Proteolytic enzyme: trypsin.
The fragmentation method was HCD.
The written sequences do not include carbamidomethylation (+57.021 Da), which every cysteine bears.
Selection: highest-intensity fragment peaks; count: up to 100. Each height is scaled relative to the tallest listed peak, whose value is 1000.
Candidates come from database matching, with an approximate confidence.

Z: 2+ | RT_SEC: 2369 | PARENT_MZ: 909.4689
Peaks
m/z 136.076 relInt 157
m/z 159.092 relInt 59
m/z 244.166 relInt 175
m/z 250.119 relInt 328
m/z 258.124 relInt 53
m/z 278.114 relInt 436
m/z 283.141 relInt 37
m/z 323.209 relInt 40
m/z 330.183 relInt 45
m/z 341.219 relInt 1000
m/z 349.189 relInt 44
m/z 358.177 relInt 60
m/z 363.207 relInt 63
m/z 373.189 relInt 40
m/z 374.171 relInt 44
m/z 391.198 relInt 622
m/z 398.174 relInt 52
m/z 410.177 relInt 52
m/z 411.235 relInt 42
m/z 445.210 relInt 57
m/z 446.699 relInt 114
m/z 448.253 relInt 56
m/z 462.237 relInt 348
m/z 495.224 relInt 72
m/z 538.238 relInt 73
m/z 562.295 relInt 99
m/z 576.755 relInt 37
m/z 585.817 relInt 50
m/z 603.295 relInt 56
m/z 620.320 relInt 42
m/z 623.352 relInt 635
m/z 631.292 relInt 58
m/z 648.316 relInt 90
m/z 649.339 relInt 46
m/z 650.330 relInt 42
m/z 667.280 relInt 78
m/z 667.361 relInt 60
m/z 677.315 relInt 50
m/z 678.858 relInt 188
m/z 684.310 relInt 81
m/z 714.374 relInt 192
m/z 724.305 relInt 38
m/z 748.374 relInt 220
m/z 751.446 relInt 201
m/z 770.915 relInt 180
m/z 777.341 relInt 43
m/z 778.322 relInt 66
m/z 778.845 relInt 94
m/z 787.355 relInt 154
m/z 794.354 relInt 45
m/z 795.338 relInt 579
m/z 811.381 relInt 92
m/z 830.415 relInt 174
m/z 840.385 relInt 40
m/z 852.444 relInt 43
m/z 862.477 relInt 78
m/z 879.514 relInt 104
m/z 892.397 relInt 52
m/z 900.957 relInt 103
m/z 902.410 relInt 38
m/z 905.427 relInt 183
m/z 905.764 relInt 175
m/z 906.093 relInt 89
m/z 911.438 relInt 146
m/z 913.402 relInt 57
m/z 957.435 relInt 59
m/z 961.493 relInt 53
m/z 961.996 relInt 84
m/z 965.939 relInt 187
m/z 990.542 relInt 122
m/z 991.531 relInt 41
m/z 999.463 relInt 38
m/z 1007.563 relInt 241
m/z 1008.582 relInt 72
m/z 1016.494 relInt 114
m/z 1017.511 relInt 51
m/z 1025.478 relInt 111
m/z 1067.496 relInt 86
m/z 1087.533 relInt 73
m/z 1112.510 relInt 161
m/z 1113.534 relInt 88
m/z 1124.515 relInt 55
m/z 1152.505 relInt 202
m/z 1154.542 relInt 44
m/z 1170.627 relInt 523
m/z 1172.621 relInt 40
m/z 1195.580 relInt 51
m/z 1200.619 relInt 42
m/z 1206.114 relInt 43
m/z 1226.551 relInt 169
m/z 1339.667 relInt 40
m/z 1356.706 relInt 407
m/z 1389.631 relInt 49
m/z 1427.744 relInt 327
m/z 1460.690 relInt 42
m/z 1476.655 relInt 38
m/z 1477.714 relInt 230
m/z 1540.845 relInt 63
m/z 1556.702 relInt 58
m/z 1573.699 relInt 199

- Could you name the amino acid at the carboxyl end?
  K, that is, lysine.

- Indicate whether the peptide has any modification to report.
  No.

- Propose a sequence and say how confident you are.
  NYLAWYQQKPGQPPK
Estimated probability: 99%

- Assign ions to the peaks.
  immonium Y 136.076 | immonium W 159.092 | y2 244.166 | a2 250.119 | internal AW 258.124 | b2 278.114 | internal PGQ 283.141 | y3-H2O 323.209 | y3 341.219 | a3 363.207 | b3-H2O 373.189 | b3-NH3 374.171 | b3 391.198 | internal QKPG 411.235 | b4-NH3 445.210 | b4 462.237 | y10^2 585.817 | a5 620.320 | y6 623.352 | b5-NH3 631.292 | b5 648.316 | y11^2 678.858 | y12^2 714.374 | y7 751.446 | y13^2 770.915 | b6-NH3 794.354 | b6 811.381 | y14^2 852.444 | y8-NH3 862.477 | y8 879.514 | p-NH3^2 900.957 | y9-NH3 990.542 | y9 1007.563 | b8 1067.496 | y10 1170.627 | b9 1195.580 | y11-NH3 1339.667 | y11 1356.706 | y12 1427.744 | b12-NH3 1460.690 | b12 1477.714 | y13 1540.845

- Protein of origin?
  Immunoglobulin kappa variable 4-1 (IGKV4-1, P06312), residues 57 to 71.

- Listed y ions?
  y2, y3, y6, y7, y8, y9, y10, y11, y12, y13 and y14.